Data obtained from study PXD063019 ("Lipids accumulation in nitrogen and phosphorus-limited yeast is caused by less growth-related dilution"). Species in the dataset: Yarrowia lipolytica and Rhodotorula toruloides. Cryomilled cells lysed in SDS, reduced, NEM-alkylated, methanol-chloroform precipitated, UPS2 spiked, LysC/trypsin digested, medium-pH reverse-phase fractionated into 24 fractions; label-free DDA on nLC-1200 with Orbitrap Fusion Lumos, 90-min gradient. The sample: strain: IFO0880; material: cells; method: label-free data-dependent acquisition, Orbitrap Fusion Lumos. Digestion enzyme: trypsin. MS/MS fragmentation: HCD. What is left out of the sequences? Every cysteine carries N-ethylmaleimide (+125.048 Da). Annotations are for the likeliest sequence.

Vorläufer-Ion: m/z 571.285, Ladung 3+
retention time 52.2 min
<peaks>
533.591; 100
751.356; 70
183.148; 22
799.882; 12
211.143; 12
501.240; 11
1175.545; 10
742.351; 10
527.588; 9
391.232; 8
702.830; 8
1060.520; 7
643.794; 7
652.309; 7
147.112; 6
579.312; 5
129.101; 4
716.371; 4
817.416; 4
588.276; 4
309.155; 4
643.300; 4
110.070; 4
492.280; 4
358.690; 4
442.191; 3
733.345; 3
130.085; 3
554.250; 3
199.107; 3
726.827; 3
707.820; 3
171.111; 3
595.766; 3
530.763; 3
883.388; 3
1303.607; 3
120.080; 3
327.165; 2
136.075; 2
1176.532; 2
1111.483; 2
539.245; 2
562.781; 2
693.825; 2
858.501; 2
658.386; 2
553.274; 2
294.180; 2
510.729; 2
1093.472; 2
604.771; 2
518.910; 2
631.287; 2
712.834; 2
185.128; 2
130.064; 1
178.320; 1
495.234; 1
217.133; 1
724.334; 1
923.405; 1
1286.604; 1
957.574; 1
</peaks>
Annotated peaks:
147.112,y1 +K
294.180,y2 +F
391.232,y3 +P
492.280,y4 +T
579.312,y5 +S
716.371,y6 +H
358.690,y6^2+
817.416,y7 +T
1060.520,y9 +GW
530.763,y9^2+
1175.545,y10 +N[+0.9840]
588.276,y10^2+
1303.607,y11 +Q
652.309,y11^2+
702.830,y12^2+ +T
751.356,y13^2+ +P
501.240,y13^3+
799.882,y14^2+ +P
533.591,y14^3+
211.143,b2 +LP
129.101,y1-H2O
130.085,y1-NH3
643.300,y11-H2O^2+
643.794,y11-NH3^2+
693.825,y12-H2O^2+
742.351,y13-H2O^2+
183.148,a2
171.111,internal PT-CO
199.107,internal PT
309.155,internal PTQ-H2O
327.165,internal PTQ
442.191,internal PTQN[+0.9840]
539.245,internal PPTQN[+0.9840]
110.070,immonium H
120.080,immonium F
Candidates, best first:
  LPPTQN[+0.9840]GWTHSTPFK (prob. 0.99)
Modifications: deamidation on N6
Calculated monoisotopic mass: 1710.8366 Da
Share of listed intensity explained: 85%
Backbone bonds with an ion: 13 of 14
Precursor neutral mass: 1710.833 Da
Residues the ladder does not order: G7-W8